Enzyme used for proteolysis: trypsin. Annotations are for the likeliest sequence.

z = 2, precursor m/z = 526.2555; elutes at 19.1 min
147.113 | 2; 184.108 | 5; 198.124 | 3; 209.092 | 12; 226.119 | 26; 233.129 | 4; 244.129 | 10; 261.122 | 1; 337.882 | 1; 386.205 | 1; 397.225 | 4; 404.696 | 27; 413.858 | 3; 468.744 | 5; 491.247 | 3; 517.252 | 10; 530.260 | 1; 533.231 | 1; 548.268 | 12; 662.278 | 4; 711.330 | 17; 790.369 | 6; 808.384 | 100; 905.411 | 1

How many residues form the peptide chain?
Residues: 9.

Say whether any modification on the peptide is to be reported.
No reportable modification.

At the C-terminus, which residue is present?
K = lysine.

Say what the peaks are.
147.113 y1, 491.247 y4, 548.268 y5, 711.330 y6, 808.384 y7, 404.696 y7 2+, 468.744 y8 2+, 244.129 b2, 386.205 y3-H2O, 530.260 y5-H2O, 790.369 y7-H2O, 226.119 b2-H2O, 517.252 prec-H2O 2+, 233.129 internal PY-CO, 261.122 internal PY, 662.278 internal PYGSQE

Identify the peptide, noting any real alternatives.
1) DKPYGSQEK	99%

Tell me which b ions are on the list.
b2.

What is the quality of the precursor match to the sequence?
The theoretical m/z is 526.2564, which gives an error of -1.7 ppm.

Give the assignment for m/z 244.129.
The m/z 244.129 peak is b2, meaning the first 2 residues (DK), charge 1+.

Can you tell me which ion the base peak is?
It is y7 at m/z 808.384: the last 7 residues (PYGSQEK), charge 1+.